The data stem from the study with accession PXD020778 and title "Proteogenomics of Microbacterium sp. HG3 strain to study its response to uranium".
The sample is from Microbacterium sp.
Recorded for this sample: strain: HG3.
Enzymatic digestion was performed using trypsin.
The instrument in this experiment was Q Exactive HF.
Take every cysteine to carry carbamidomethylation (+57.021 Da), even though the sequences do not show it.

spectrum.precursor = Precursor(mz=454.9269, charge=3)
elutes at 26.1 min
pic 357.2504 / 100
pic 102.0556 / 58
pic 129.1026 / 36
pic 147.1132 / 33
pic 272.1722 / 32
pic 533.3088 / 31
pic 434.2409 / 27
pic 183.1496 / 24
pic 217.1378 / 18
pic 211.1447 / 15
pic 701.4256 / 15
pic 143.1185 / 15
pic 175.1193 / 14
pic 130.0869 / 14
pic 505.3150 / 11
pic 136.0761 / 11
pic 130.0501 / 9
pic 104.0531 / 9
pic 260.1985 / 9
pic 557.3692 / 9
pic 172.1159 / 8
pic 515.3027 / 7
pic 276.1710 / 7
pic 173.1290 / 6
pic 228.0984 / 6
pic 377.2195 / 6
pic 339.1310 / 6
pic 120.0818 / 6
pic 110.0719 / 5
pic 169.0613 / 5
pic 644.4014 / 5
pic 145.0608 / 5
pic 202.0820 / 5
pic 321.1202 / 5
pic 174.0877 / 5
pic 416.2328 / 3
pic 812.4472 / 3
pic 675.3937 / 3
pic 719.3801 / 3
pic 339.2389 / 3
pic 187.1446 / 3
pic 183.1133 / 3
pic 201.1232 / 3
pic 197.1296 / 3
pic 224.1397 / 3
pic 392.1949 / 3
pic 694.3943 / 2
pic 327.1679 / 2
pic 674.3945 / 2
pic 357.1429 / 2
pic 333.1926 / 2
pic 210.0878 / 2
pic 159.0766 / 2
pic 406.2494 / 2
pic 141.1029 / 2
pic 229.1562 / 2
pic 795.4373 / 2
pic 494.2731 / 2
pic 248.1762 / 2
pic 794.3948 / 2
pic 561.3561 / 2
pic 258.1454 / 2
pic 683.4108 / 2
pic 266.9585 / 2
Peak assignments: 147.11 is y1; 260.20 is y2; 357.25 is y3; 557.37 is y5; 644.40 is y6; 701.43 is y7; 276.17 is b2; 377.22 is b3; 434.24 is b4; 533.31 is b5; 719.38 is b7; 129.10 is y1-H2O; 130.09 is y1-NH3; 339.24 is y3-H2O; 683.41 is y7-H2O; 812.45 is y8-H2O; 416.23 is b4-H2O; 515.30 is b5-H2O; 248.18 is a2; 406.25 is a4; 505.32 is a5; 145.06 is int GS; 159.08 is int TG; 173.13 is int TV-CO; 183.11 is int TV-H2O; 183.15 is int PI-CO; 197.13 is int VP; 201.12 is int TV; 211.14 is int PI; 258.15 is int TGV; 102.06 is imm E; 120.08 is imm F
Best candidate: KFTGVEGSTVPIK
Estimated confidence: about even, 50%
Could also be: KFTGVEGSTVPLK (about even, 50%)